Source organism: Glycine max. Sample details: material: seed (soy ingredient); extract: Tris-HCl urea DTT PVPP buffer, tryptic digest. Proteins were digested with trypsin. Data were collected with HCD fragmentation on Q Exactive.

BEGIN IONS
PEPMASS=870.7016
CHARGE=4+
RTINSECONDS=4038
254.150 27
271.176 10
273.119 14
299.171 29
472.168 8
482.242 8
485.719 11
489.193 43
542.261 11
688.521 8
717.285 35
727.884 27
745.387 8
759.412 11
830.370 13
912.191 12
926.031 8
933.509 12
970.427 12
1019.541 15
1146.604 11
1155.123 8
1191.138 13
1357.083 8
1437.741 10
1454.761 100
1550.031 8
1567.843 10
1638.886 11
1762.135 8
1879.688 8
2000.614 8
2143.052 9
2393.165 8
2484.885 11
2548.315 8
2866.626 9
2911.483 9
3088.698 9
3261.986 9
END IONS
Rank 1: [+57.0215]-TNDTPMIGTLAGANSLLNALPEEVIQHTFNLK (possible, 40%); else none of these (possible, 60%)
Neutral mass: 3478.777 Da
Annotated peaks: b_2 273.119; internal LNA 299.171; b_4-NH3 472.168; b_4 489.193; b_6 717.285; y_12^2 727.884; y_6 759.412; b_7 830.370; y_16^2 933.509; b_9-H2O 970.427; y_12-NH3 1437.741; y_12 1454.761; y_13 1567.843; y_14 1638.886